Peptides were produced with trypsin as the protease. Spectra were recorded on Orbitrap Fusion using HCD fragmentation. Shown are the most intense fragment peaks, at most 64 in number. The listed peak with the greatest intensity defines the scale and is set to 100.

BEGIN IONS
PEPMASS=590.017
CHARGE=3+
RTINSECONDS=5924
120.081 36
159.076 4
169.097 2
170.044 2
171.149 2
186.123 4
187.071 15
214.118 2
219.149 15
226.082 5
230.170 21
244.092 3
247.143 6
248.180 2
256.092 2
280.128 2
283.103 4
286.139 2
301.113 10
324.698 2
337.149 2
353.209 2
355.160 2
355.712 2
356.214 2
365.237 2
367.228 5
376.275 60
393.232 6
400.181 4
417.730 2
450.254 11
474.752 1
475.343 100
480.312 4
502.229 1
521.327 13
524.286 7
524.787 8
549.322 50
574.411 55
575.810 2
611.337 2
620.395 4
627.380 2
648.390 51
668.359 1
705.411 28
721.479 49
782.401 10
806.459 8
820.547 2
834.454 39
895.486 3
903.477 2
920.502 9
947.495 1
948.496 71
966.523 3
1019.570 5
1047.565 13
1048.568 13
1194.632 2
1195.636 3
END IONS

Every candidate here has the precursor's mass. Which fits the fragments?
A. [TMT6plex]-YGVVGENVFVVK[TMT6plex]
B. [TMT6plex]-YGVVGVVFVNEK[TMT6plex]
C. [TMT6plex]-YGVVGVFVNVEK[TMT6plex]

[TMT6plex]-YGVVGENVFVVK[TMT6plex] (A). How many b and y ions match? 14 for A, 6 for B and 6 for C.

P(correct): 0.99
Ion assignments: {"376.275": "y1", "475.343": "y2", "574.411": "y3", "721.479": "y4", "820.547": "y5", "393.232": "b1", "450.254": "b2", "549.322": "b3", "648.390": "b4", "705.411": "b5", "834.454": "b6", "948.496": "b7", "1047.565": "b8", "1194.632": "b9", "365.237": "a1", "521.327": "a3", "620.395": "a4", "806.459": "a6", "920.502": "a7", "1019.570": "a8", "159.076": "int. GE-CO", "186.123": "int. NV-CO", "187.071": "int. GE", "214.118": "int. NV", "219.149": "int. VF-CO", "226.082": "int. EN-H2O", "244.092": "int. EN", "247.143": "int. VF", "283.103": "int. GEN-H2O", "286.139": "int. VGE", "301.113": "int. GEN", "400.181": "int. VGEN", "120.081": "immonium F", "230.170": "cleaved tag", "1048.568": "b8 M+1"}